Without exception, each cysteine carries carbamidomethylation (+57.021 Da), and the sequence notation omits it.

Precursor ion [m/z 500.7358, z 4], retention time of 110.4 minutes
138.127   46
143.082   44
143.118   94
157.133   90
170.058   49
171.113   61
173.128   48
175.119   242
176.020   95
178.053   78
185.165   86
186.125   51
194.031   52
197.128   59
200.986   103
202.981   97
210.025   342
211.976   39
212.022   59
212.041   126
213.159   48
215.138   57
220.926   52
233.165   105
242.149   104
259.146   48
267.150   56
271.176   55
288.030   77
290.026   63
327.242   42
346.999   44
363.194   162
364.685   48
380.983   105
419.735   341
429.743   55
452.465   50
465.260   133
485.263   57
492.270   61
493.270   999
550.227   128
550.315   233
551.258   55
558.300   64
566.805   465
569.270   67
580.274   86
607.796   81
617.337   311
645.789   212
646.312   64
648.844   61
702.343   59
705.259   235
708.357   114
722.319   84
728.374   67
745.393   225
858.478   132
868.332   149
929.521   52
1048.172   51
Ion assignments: [(175.119, "y1"), (259.146, "y4++"), (363.194, "y6++"), (419.735, "y7++"), (493.270, "y8++"), (566.805, "y9++"), (705.259, "b5"), (868.332, "b6"), (708.357, "y6-NH3")]
Peptide call: KWCDDYFFIAHRGER (prob. 0.99)
Monoisotopic mass: 1998.9159 Da
Explained intensity: 36%
Precursor neutral mass: 1998.914 Da
Looks chimeric with: KSTDHPKYSDMIVAAIQAEKNR/5 at m/z 501.26, with b5 569.270, y5 617.337, y6 745.393, y7 858.478, y8 929.521

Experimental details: Species listed for the study: Homo sapiens and Mus musculus. Peptides were generated by digestion with trypsin. The spectra were recorded on Q Exactive.